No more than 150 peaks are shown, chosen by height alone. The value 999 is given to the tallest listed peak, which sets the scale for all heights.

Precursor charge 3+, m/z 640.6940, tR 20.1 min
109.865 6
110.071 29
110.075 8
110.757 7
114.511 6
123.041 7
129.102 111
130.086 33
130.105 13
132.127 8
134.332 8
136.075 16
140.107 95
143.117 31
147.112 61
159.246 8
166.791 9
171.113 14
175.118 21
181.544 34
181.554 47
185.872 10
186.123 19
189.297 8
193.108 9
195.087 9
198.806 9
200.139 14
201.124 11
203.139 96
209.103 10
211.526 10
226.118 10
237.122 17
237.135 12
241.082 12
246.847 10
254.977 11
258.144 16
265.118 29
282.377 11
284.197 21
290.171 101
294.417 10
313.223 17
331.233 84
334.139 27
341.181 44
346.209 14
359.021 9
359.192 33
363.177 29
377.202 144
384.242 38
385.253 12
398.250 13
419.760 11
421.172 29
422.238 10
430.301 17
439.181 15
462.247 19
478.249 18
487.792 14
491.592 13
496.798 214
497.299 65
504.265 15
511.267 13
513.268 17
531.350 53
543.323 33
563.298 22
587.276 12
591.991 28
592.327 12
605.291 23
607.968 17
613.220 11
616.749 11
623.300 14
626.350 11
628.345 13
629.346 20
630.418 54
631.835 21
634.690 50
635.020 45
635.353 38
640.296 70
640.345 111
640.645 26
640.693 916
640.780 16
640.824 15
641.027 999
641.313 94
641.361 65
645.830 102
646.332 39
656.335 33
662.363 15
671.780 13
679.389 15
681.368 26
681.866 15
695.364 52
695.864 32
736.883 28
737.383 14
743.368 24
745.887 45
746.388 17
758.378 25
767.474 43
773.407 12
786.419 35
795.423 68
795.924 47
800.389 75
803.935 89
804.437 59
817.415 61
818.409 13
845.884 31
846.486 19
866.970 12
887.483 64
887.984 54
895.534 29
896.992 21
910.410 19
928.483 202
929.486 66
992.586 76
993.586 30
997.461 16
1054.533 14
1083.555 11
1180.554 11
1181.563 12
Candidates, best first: {"AVAREESGKPGAHVTVK(prop)K": "fairly confident, 90%"}
PTMs: propionylation on K17
Formula: C83H142N26O26
Theoretical neutral mass: 1919.0589 Da
Error: +0.7 ppm
Matched intensity: 67%
Bonds covered: 14 of 17
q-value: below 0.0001
Measured neutral mass: 1919.060 Da
Order not fixed by the main ion series: A1-V2, A3-R4
Ions assigned:
ion	m/z
precursor+++ M+1	641.027
precursor+++	640.693
y9++	496.798
b9	928.483
y1-H2O	129.102
b13++	645.830
y2	331.233
y9	992.586
b8	800.389
b16++	795.423
b9 M+1	929.486
precursor+++ M+2	641.361
y9++ M+1	497.299
b17++	887.483
y1	147.112
b17++ M+1	887.984
y5	630.418
y4	531.350
b14++	695.364
precursor-H2O+++	634.690
b16++ M+1	795.924
precursor-H2O+++ M+1	635.020
b15++	745.887
y6	767.474
b13++ M+1	646.332
precursor-H2O+++ M+2	635.353
y6++	384.242
b16-H2O++	786.419
b6	656.335
y1-NH3	130.086
b14++ M+1	695.864
a2	143.117
y9 M+1	993.586
imm. H	110.071
y8	895.534
internal-PGAH	363.177
b15-H2O++	736.883
b7	743.368
internal-VK(prop)	284.197
internal-GK	186.123
internal-PGAHV	462.247
b10++	513.268
b15++ M+1	746.388
y2-H2O	313.223
y3	430.301
b10-H2O++	504.265
b2	171.113
y9-H2O++	487.792
b15-H2O++ M+1	737.383
b4	398.250
y1-H2O M+1	130.105
a6	628.345
y16-NH3++	866.970
internal-HV	237.135
y7++	419.760
internal-VT	201.124
internal-AH	209.103
internal-PGA	226.118

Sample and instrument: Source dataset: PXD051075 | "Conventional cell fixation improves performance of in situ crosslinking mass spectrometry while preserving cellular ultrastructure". Species in the dataset: Escherichia coli and Homo sapiens. enzyme=trypsin. Mass spectrometer Orbitrap Eclipse, fragmentation HCD.